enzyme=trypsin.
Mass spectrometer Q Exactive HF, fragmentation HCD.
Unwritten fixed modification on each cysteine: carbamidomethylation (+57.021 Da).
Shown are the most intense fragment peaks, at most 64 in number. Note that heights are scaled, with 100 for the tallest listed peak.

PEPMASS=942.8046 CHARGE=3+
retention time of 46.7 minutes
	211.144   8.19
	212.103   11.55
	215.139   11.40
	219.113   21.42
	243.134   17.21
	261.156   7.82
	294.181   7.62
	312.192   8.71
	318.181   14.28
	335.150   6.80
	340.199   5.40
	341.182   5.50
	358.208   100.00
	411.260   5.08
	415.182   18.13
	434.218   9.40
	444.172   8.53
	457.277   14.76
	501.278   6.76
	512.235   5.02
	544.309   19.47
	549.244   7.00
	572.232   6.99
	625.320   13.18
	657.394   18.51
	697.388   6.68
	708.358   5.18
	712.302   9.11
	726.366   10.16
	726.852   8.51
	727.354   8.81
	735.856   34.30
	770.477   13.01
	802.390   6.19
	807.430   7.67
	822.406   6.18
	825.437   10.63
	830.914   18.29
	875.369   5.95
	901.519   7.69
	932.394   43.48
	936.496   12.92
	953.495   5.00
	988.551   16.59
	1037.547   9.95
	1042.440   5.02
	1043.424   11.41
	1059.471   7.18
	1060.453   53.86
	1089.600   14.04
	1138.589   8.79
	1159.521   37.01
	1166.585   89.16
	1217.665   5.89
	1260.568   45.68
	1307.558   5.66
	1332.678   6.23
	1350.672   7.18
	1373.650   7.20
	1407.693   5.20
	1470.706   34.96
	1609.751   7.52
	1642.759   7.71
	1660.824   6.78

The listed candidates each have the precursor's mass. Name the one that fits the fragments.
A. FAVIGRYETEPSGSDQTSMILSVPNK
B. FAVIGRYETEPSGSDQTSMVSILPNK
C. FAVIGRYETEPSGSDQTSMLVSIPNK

The answer is FAVIGRYETEPSGSDQTSMILSVPNK, option A. The b and y ions that match come to 21 for A, 18 for B and 19 for C.

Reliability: confident, 99%
Assigned peaks: PN internal = 212.103, b2 = 219.113, y2 = 261.156, b3 = 318.181, y3-H2O = 340.199, y3-NH3 = 341.182, y3 = 358.208, TEPS internal = 415.182, PSGSD internal = 444.172, y4 = 457.277, y5 = 544.309, PSGSDQ internal = 572.232, y6 = 657.394, y7 = 770.477, y16-NH3++ = 822.406, y16++ = 830.914, y8 = 901.519, b8 = 936.496, y9 = 988.551, b9 = 1037.547, y10 = 1089.600, a10 = 1138.589, b10 = 1166.585, y11 = 1217.665, y12 = 1332.678, b12 = 1350.672, b13 = 1407.693, b15 = 1609.751, y16 = 1660.824